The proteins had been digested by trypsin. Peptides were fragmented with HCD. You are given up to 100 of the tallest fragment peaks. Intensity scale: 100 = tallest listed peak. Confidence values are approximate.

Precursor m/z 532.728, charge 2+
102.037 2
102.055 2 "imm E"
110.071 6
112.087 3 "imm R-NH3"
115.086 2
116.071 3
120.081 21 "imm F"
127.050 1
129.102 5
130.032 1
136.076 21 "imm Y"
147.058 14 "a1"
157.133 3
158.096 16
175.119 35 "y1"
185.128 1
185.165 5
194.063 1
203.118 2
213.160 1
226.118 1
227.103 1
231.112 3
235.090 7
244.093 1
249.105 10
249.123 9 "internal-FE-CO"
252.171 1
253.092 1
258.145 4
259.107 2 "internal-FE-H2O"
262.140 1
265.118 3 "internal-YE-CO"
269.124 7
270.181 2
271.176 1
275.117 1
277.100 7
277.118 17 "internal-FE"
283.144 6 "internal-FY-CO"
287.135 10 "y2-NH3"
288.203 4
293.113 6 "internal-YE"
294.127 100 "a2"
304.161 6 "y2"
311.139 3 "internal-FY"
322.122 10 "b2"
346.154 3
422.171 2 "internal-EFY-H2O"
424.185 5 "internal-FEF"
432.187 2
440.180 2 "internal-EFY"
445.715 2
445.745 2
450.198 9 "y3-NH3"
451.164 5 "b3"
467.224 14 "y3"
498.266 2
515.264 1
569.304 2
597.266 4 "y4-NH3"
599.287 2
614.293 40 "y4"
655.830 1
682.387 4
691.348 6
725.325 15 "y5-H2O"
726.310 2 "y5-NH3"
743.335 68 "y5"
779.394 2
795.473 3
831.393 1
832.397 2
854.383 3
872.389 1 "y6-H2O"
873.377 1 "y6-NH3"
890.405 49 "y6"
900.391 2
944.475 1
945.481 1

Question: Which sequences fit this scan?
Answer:
  (carb)-MFEFYER, 99%

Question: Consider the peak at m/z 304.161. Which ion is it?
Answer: At m/z 304.161 the ion is y2, which denotes the last 2 residues (ER), charge 1+.

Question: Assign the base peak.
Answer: That peak, m/z 294.127, is a2: the first 2 residues (MF), charge 1+, minus CO.

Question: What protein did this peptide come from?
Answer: NADH dehydrogenase [ubiquinone] iron-sulfur protein 2, mitochondrial (NDUFS2, O75306), residues 210 to 216.